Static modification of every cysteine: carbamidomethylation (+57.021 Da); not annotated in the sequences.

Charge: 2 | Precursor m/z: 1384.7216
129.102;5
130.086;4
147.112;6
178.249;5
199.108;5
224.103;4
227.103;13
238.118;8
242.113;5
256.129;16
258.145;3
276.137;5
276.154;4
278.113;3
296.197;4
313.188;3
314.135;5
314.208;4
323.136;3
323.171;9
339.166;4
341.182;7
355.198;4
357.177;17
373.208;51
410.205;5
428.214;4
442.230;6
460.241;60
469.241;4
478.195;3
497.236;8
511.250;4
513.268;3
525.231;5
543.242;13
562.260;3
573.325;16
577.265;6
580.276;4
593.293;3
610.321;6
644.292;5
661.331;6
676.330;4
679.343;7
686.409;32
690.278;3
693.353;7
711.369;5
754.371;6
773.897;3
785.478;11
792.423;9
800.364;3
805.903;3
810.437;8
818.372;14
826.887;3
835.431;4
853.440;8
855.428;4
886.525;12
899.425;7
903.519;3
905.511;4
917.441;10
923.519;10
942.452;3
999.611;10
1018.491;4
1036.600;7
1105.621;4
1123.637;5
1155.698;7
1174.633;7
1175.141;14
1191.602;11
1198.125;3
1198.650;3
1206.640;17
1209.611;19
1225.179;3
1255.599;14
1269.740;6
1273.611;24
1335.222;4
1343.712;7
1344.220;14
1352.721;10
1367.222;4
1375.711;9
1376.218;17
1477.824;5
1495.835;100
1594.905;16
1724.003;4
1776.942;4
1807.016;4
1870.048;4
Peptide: (ac)-VNTPGSVSDM(ox)KVPENGVLTVLISPEK
Est. probability: 0.90
Mass error: -1.0 ppm
Intensity explained: 71%
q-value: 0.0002
Neutral mass: 2767.429 Da
Annotated peaks: 129.10 y1-H2O; 130.09 y1-NH3; 147.11 y1; 199.11 internal-TP; 224.10 internal-PGS-H2O; 227.10 internal-PE; 238.12 b2-H2O; 242.11 internal-PGS; 256.13 b2; 258.15 y2-H2O; 276.14 internal-M(ox)K; 276.15 y2; 296.20 internal-VLT-H2O; 314.14 internal-SPE; 314.21 internal-VLT; 339.17 b3-H2O; 341.18 internal-PGSV; 355.20 y3-H2O; 357.18 b3; 373.21 y3; 428.21 internal-PGSVS; 442.23 y4-H2O; 460.24 y4; 478.20 internal-SDM(ox)K; 497.24 internal-PENGV; 511.25 b5; 543.24 internal-PGSVSD; 573.33 y5; 580.28 b6-H2O; 610.32 internal-PENGVL; 679.34 b7-H2O; 686.41 y6; 785.48 y7; 826.89 b16-H2O(2+); 886.53 y8; 999.61 y9; 1155.70 y11; 1174.63 y23-CH4SO(2+); 1175.14 y23-CH4SO(2+) iso1; 1198.13 y23-NH3(2+); 1206.64 y23(2+); 1209.61 b12-CH4SO; 1255.60 b12-H2O; 1269.74 y12; 1273.61 b12; 1352.72 p-CH4SO(2+); 1375.71 p-H2O(2+); 1376.22 p-NH3(2+); 1477.82 y14-H2O; 1495.84 y14; 1594.91 y15; 1870.05 y17

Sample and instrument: The specimen is from Prevotella intermedia ATCC 25611 = DSM 20706. Conditions of this sample: strain: ATCC 25611. Protein cleavage by trypsin. Recorded on Orbitrap Fusion Lumos.